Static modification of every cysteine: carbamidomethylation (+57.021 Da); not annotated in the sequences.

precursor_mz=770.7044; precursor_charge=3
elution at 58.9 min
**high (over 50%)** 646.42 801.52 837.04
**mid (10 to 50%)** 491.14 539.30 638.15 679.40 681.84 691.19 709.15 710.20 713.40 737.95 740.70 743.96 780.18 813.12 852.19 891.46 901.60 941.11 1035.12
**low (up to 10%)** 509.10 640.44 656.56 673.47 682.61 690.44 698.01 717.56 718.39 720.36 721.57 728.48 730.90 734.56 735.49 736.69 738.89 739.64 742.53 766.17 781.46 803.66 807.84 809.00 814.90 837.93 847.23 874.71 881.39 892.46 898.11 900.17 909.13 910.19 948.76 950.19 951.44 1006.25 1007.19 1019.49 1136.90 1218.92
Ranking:
1. [Gln->pyro-Glu]-QYSM[Oxidation]EAAPAAPFRPSQGFLSR, probability 0.90
Mods: cyclisation to pyroglutamate on the N-terminus and oxidation on M4 | Elemental formula: C103H152N28O31S | Calculated monoisotopic mass: 2309.0899 Da | Share of listed intensity explained: 55% | Cleavages seen: 9 of 20 | Precursor neutral mass: 2309.091 Da | Order not fixed by the main ion series: Q1-Y2, S3-M4, P11-R13, P14-R21
Interpreted peaks:
491.14	b4-H2O
509.10	b4
638.15	b5
646.42	y11 2+
679.40	y19 3+
681.84	y12 2+
691.19	b6-H2O
709.15	b6
717.56	y13 2+
780.18	b7
801.52	y15 2+
837.04	y16 2+
891.46	y8
892.46	y8 isotope
901.60	y17 2+
1019.49	b10

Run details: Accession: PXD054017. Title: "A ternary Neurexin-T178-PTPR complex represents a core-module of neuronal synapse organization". The study's record names Mus musculus and Rattus norvegicus. Conditions of this sample: material: brain membrane fraction; genotype: NRX3 knockout; treatment: affinity purification with anti-NRX3; method: Orbitrap Elite, CID top10. Proteolysis was carried out with trypsin. Precursors were fragmented using CID. Fragments were measured at unit resolution, so match them within 0.5 m/z.